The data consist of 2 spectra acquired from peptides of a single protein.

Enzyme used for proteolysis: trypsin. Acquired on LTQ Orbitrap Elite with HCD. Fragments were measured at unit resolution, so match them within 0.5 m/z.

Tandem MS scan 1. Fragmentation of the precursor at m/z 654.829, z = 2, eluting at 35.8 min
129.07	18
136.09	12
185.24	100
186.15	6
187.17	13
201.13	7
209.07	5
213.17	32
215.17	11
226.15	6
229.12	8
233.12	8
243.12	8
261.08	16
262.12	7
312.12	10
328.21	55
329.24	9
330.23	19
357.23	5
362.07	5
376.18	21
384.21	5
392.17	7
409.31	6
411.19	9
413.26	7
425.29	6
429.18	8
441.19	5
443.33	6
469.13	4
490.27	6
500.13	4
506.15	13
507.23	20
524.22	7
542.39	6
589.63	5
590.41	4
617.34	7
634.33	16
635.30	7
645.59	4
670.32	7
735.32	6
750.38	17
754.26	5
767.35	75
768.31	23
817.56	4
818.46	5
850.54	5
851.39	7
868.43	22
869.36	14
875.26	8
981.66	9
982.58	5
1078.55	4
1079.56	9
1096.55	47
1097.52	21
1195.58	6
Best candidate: IVDLTPYMNKD [secure]
Fragment ions:
129.07	18	none
136.09	12	imm(Y)
185.24	100	a(2)
186.15	6	none
187.17	13	none
201.13	7	none
209.07	5	none
213.17	32	b(2)
215.17	11	none
226.15	6	none
229.12	8	none
233.12	8	none
243.12	8	none
261.08	16	none
262.12	7	y(2)
312.12	10	none
328.21	55	b(3)
329.24	9	none
330.23	19	none
357.23	5	none
362.07	5	none
376.18	21	y(3)
384.21	5	y(6)(2+)
392.17	7	none
409.31	6	none
411.19	9	none
413.26	7	a(4)
425.29	6	none
429.18	8	none
441.19	5	b(4)
443.33	6	none
469.13	4	none
490.27	6	y(4)-NH3
500.13	4	none
506.15	13	none
507.23	20	y(4)
524.22	7	none
542.39	6	b(5)
589.63	5	none
590.41	4	none
617.34	7	none
634.33	16	none
635.30	7	none
645.59	4	none
670.32	7	y(5)
735.32	6	none
750.38	17	y(6)-NH3
754.26	5	none
767.35	75	y(6)
768.31	23	y(6) iso1
817.56	4	none
818.46	5	none
850.54	5	y(7)-H2O
851.39	7	y(7)-NH3
868.43	22	y(7)
869.36	14	y(7) iso1
875.26	8	none
981.66	9	y(8)
982.58	5	y(8) iso1
1078.55	4	y(9)-H2O
1079.56	9	y(9)-NH3
1096.55	47	y(9)
1097.52	21	y(9) iso1
1195.58	6	y(10)

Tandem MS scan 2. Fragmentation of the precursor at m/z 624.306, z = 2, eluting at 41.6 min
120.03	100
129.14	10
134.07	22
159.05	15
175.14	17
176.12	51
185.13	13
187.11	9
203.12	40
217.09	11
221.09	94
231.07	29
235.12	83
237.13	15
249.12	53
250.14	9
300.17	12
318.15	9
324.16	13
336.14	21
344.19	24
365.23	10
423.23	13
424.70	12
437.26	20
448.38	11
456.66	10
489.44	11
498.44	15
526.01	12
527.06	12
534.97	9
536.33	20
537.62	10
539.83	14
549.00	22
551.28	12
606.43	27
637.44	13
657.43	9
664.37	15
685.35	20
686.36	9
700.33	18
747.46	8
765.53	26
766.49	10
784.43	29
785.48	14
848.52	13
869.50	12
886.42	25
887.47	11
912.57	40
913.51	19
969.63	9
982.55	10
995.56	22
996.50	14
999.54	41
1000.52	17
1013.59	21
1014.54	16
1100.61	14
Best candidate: FTLWHVQTTD [secure]
Fragment ions:
120.03	100	none
129.14	10	none
134.07	22	y(1)
159.05	15	imm(W)
175.14	17	none
176.12	51	none
185.13	13	none
187.11	9	none
203.12	40	none
217.09	11	y(2)-H2O
221.09	94	a(2)
231.07	29	b(2)-H2O
235.12	83	y(2)
237.13	15	none
249.12	53	b(2)
250.14	9	none
300.17	12	none
318.15	9	y(3)-H2O
324.16	13	none
336.14	21	y(3)
344.19	24	b(3)-H2O
365.23	10	none
423.23	13	none
424.70	12	none
437.26	20	none
448.38	11	none
456.66	10	none
489.44	11	none
498.44	15	none
526.01	12	none
527.06	12	none
534.97	9	none
536.33	20	none
537.62	10	none
539.83	14	none
549.00	22	none
551.28	12	none
606.43	27	none
637.44	13	none
657.43	9	none
664.37	15	none
685.35	20	b(5)
686.36	9	b(5) iso1
700.33	18	y(6)
747.46	8	none
765.53	26	none
766.49	10	none
784.43	29	b(6)
785.48	14	b(6) iso1
848.52	13	none
869.50	12	none
886.42	25	y(7)
887.47	11	y(7) iso1
912.57	40	b(7)
913.51	19	b(7) iso1
969.63	9	none
982.55	10	none
995.56	22	b(8)-H2O
996.50	14	none
999.54	41	y(8)
1000.52	17	y(8) iso1
1013.59	21	b(8)
1014.54	16	b(8) iso1
1100.61	14	y(9)

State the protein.
Extracellular solute-binding protein family 1 (Ccel_1133, B8HZZ0, Ruminiclostridium cellulolyticum).

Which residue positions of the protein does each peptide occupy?
FTLWHVQTTD (58-67), IVDLTPYMNKD (133-143).

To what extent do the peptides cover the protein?
21 of its 451 residues (5%).